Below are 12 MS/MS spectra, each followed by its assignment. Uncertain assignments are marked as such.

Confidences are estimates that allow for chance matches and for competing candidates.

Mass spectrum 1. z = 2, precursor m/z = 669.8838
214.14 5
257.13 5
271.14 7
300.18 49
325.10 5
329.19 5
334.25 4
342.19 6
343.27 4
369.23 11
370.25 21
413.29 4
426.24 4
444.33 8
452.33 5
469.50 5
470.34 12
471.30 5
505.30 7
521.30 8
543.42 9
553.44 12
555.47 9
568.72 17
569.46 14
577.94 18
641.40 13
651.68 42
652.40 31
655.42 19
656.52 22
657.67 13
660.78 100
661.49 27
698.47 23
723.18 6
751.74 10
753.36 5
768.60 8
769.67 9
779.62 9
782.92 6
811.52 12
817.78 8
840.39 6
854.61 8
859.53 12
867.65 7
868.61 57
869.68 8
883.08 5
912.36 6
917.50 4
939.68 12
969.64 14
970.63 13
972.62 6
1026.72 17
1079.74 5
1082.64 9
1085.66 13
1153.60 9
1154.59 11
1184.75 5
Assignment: ALQSAGLEVTAIR(+10)
Probability correct: 0.99
Precursor mass error: -0.9 ppm | Protein's organism: Staphylococcus aureus | Observed mass: 1337.753 Da | Residues the ladder does not order: A1-L2, A11-R13
Explained peaks: y3 369.23; y4-H2O 452.33; y4 470.34; b5 471.30; y5 569.46; y11(2+) 577.94; b7 641.40; precursor-H2O(2+) 660.78; y6 698.47; b8-NH3 753.36; y7 811.52; y8 868.61; y9 939.68; b10 970.63; y10 1026.72; y11 or b12 1154.59

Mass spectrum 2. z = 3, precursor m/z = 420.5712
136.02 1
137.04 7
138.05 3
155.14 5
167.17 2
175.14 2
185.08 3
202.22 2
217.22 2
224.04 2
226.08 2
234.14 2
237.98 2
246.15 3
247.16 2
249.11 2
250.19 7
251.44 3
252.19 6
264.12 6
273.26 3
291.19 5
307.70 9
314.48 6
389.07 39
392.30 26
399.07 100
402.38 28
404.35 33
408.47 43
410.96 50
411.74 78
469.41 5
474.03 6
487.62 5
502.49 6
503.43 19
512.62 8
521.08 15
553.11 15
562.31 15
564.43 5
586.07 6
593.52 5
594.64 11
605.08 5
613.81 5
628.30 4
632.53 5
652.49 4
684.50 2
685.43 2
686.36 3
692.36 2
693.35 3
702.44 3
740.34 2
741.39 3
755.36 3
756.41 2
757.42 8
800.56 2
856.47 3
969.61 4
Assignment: AM(ox)R(+10)ENEVIK(+8)K(+8)
Probability correct: 0.99
Precursor mass error: +0.3 ppm | Observed mass: 1258.692 Da | Residues the ladder does not order: R3-N5
Explained peaks: y1 155.14; y2-H2O 273.26; y2 291.19; y5-H2O(2+) 307.70; y3 404.35; y4 503.43; y8-H2O(2+) 512.62; y8(2+) 521.08; b9(2+) 553.11; y9(2+) 594.64; b5 628.30; y5 632.53; b6 757.42; b7 856.47; b8 969.61

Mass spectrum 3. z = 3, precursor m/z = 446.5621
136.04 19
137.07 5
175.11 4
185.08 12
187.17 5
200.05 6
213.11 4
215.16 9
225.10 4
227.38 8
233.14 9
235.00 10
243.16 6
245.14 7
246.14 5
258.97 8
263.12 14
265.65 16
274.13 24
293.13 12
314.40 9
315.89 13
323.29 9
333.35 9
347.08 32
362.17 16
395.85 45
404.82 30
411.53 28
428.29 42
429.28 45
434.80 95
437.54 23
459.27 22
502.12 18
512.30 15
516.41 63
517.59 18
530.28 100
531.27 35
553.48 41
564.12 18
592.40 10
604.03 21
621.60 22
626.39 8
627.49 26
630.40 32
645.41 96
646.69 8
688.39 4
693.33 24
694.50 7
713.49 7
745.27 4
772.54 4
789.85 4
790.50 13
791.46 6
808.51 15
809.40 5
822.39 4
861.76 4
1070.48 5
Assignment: ITDEAYETFLK(+8)
Probability correct: 0.99
Precursor mass error: +0.2 ppm | Protein's organism: Staphylococcus aureus | Observed mass: 1336.664 Da | Residues the ladder does not order: I1-T2, D3-E4, T8-F9
Explained peaks: Imm-Y 136.04; a2 187.17; b2 215.16; b5(2+) 265.65; y5-H2O(2+) 314.40; y5(2+) 323.29; b6(2+) 347.08; y6-H2O(2+) 395.85; y6(2+) 404.82; b4 459.27; b5-H2O 512.30; y4 516.41; y4 13C 517.59; b5 530.28; b5 13C 531.27; y9-H2O(2+) 553.48; b10(2+) 592.40; y10-H2O(2+) 604.03; y5 645.41; b6 693.33; b6 13C 694.50; y6-H2O 790.50; y6 808.51; y6 13C 809.40; b7 822.39; b9 1070.48

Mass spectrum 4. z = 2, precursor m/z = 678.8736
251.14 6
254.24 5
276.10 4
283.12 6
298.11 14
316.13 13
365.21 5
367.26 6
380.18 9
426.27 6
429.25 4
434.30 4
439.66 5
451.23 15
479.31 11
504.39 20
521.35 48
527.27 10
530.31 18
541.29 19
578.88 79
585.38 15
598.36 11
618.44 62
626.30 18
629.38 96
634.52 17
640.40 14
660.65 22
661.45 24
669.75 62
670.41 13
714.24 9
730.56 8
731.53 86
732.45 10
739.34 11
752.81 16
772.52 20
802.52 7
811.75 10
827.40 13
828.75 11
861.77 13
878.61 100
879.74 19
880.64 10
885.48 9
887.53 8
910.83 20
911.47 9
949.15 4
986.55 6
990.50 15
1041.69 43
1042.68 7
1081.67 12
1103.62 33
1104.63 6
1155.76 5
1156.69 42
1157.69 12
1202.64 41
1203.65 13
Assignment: VTDYFINHIVK(+8)
Probability correct: 0.99
Precursor mass error: -0.2 ppm | Protein's organism: Staphylococcus aureus | Observed mass: 1355.733 Da | Residues the ladder does not order: none
Explained peaks: y2 254.24; b3-H2O 298.11; b3 316.13; y3 367.26; a4 451.23; b4 479.31; y4 504.39; y8(2+) 521.35; y9(2+) 578.88; a5 598.36; y5 618.44; b5 626.30; y10(2+) 629.38; precursor-H2O(2+) 669.75; y6 731.53; y6 13C 732.45; b6 739.34; y7 878.61; y7 13C 879.74; b8 990.50; y8 1041.69; y8 13C 1042.68; b9 1103.62; b9 13C 1104.63; y9 1156.69; y9 13C 1157.69; b10 1202.64; b10 13C 1203.65

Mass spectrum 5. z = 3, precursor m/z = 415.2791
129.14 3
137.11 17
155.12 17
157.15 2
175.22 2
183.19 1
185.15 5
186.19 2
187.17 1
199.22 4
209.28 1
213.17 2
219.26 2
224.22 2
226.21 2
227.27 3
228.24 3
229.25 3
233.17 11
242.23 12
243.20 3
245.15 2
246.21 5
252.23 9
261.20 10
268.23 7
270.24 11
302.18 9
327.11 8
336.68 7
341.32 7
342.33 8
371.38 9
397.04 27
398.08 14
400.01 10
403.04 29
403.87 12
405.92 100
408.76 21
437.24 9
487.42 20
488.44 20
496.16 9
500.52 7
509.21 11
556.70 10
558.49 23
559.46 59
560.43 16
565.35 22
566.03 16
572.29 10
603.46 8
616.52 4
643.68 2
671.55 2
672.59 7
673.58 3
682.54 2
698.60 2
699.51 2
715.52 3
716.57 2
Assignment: QIVLDLKGKVK selected as M+3
Probability correct: 0.90
Protein's organism: Staphylococcus aureus | Observed mass: 1242.815 Da (M+3 peak) | Residues the ladder does not order: Q1-I2, L4-D5, G8-K9, V10-K11
Explained peaks: y1-H2O 129.14; y2-NH3 229.25; b2 242.23; y2 246.21; y6(2+) 336.68; b3 341.32; b7(2+) 405.92; b4-NH3 437.24; y9(2+) 500.52; y5 559.46; y5 13C 560.43; y6 672.59; y6 13C 673.58; b6 682.54

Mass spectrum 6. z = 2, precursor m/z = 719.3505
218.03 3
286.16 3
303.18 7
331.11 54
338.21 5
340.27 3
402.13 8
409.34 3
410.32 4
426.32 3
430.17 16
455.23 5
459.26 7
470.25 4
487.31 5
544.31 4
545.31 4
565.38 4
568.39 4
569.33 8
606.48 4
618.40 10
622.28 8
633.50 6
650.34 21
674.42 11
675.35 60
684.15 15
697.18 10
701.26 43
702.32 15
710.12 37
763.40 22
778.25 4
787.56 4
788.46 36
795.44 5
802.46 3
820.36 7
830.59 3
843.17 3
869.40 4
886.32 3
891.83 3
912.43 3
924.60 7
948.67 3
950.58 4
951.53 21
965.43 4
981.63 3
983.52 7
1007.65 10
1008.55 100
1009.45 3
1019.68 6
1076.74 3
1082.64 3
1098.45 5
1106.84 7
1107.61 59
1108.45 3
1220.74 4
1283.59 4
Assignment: C(cam)GIVGYIGYDNAK(+8)
Probability correct: 0.99
Precursor mass error: +1.0 ppm | Protein's organism: Staphylococcus aureus | Observed mass: 1436.686 Da | Residues the ladder does not order: C1-G2, N11-A12
Explained peaks: b2 218.03; a3 303.18; b3 331.11; y6(2+) 338.21; y3 340.27; a4 402.13; b4 430.17; y4 455.23; a5 459.26; b5 487.31; y5 618.40; a6 622.28; b6 650.34; y6 675.35; precursor-H2O(2+) 710.12; b7 763.40; y7 788.46; b8-H2O 802.46; b8 820.36; y8 951.53; b9-H2O 965.43; b9 983.52; y9 1008.55; y9 13C 1009.45; b10 1098.45; y10 1107.61; y10 13C 1108.45; y11 1220.74; b12 1283.59

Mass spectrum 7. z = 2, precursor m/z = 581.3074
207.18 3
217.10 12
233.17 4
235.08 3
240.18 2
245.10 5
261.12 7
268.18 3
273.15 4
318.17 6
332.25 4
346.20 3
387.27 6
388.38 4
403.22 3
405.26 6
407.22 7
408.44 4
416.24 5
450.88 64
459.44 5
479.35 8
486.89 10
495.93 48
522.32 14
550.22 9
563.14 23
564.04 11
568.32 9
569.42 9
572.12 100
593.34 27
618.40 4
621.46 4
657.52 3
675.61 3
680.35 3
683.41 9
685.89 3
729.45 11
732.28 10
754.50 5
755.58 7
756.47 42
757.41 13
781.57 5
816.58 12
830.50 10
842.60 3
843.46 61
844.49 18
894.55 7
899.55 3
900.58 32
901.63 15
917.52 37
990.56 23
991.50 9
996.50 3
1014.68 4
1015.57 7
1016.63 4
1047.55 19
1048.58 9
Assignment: (+26)-AFTSHLFANK
Probability correct: 0.45
Observed mass: 1160.600 Da
Explained peaks: a2 217.10; b2 245.10; y2 261.12; a3 318.17; y3 332.25; b3 346.20; a4 405.26; y8(2+) 459.44; y4 479.35; precursor-H2O(2+) 572.12; b6 683.41; y6 729.45; y7 816.58; b7 830.50; y8-H2O 899.55; y8 917.52; b9 1015.57; b9 13C 1016.63; y9-NH3 1047.55; y9-NH3 13C 1048.58

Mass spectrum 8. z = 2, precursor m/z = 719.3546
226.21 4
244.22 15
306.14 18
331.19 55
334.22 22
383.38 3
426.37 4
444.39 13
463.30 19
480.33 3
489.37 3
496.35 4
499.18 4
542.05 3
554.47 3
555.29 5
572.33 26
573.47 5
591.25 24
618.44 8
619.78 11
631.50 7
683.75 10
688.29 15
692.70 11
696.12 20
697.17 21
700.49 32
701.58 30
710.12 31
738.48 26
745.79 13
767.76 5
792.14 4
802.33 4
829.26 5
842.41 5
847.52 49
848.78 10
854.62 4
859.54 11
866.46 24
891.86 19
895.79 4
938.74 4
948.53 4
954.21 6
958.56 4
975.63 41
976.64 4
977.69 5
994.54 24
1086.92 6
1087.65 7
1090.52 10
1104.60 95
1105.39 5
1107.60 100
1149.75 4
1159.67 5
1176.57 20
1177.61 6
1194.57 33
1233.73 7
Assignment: (cam)-FEEQFQQLSPK
Probability correct: 0.90
Precursor mass error: +0.7 ppm | Protein's organism: Staphylococcus aureus | Observed mass: 1436.695 Da | Residues the ladder does not order: P10-K11
Explained peaks: y2-H2O 226.21; y2 244.22; a2 306.14; y3 331.19; b2 334.22; y4-H2O 426.37; y4 444.39; b3 463.30; y5-H2O 554.47; y5 572.33; y5 13C 573.47; b4 591.25; y6 700.49; precursor-H2O(2+) 710.12; b5 738.48; y7 847.52; b6 866.46; y8-NH3 958.56; y8 975.63; b7 994.54; y9-NH3 1087.65; b8-NH3 1090.52; y9 1104.60; b8 1107.60; b9-H2O 1176.57; b9 1194.57; y10 1233.73

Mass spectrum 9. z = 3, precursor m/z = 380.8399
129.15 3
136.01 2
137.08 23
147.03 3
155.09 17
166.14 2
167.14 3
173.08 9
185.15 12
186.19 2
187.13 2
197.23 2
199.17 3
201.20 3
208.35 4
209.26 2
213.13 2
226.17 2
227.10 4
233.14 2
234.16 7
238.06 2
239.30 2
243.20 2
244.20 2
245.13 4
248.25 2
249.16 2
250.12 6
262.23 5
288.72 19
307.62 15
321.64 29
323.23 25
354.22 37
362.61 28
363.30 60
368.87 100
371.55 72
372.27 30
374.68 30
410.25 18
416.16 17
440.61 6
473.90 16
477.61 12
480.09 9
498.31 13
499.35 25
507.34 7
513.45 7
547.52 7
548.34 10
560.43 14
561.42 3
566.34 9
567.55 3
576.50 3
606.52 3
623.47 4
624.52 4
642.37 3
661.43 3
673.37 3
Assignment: YHDPETNEK(+8)
Probability correct: 0.85
Precursor mass error: +0.4 ppm | Protein's organism: Staphylococcus aureus | Observed mass: 1139.498 Da | Residues the ladder does not order: Y1-D3, P4-E5, N7-E8
Explained peaks: y1-H2O 137.08; y1 155.09; y4(2+) 250.12; b5(2+) 321.64; y6-H2O(2+) 354.22; y6(2+) 363.30; b6(2+) 372.27; b3 416.16; y4 499.35; b5 642.37

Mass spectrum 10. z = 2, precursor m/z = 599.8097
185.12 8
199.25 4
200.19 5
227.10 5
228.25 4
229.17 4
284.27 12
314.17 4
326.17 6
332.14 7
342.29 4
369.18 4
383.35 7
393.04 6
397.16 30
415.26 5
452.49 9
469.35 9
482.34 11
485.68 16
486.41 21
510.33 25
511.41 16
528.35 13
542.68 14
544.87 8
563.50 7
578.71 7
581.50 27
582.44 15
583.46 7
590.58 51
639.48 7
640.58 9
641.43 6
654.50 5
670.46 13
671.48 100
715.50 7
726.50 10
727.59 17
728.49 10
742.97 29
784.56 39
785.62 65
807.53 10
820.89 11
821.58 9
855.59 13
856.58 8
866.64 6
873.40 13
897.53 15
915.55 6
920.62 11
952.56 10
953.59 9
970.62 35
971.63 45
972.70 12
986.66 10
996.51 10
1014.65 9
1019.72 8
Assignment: EVDAIC(cam)QVVR(+10)
Probability correct: 0.99
Precursor mass error: -0.2 ppm | Protein's organism: Staphylococcus aureus | Observed mass: 1197.605 Da | Residues the ladder does not order: E1-V2
Explained peaks: y1 185.12; y2 284.27; b3-H2O 326.17; y3 383.35; y6(2+) 393.04; b4-H2O 397.16; b4 415.26; b5-H2O 510.33; y4 511.41; b5 528.35; precursor-H2O(2+) 590.58; y5-NH3 654.50; b6-H2O 670.46; y5 671.48; y6 784.56; y7 855.59; y7 13C 856.58; b8-H2O 897.53; b8 915.55; y8-H2O 952.56; y8 970.62; b9-H2O 996.51; b9 1014.65

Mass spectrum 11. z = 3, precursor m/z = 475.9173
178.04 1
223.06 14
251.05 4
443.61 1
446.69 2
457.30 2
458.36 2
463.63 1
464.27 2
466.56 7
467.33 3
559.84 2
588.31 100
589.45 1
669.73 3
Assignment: SYGMNPTK(+8)DVVAK(+8)
Probability correct: 0.80
Observed mass: 1424.730 Da
Explained peaks: a2 223.06; b2 251.05; y11(2+) 588.31; y12(2+) 669.73

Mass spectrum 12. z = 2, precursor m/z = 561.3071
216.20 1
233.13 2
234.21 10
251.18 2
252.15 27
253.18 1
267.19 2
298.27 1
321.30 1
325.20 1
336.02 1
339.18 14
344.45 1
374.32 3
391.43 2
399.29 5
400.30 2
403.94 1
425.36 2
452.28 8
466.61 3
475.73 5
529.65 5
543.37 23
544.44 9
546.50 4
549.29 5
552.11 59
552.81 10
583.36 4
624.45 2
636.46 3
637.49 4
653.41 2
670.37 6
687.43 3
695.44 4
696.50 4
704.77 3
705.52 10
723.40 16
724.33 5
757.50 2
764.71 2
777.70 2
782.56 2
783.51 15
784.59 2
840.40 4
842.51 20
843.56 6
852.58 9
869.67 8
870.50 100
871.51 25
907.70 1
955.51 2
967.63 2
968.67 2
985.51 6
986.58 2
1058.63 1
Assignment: R(+10)GDLPSSFPK(+8)
Probability correct: 0.99
Precursor mass error: +0.1 ppm | Protein's organism: Staphylococcus aureus | Observed mass: 1120.600 Da | Residues the ladder does not order: G2-D3
Explained peaks: y2-H2O 234.21; y2 252.15; b3 339.18; y3 399.29; y3 13C 400.30; b4 452.28; b5 549.29; precursor-H2O(2+) 552.11; b6 636.46; y6-NH3 653.41; y6 670.37; a7 695.44; b7-H2O 705.52; b7 723.40; b7 13C 724.33; y7 783.51; y7 13C 784.59; a8 842.51; b8-H2O 852.58; b8 870.50; b8 13C 871.51; y9 955.51; b9 967.63; b9 13C 968.67

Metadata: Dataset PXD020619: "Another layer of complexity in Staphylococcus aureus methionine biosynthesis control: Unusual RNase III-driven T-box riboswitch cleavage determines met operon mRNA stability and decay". The specimen is from Staphylococcus aureus subsp. aureus str. Newman. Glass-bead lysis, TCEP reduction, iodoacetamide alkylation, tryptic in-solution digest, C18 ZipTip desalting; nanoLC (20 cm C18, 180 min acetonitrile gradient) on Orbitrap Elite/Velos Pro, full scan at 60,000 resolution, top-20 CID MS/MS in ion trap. Digestion enzyme: trypsin. Low-resolution MS/MS; allow 0.5 m/z on fragment masses.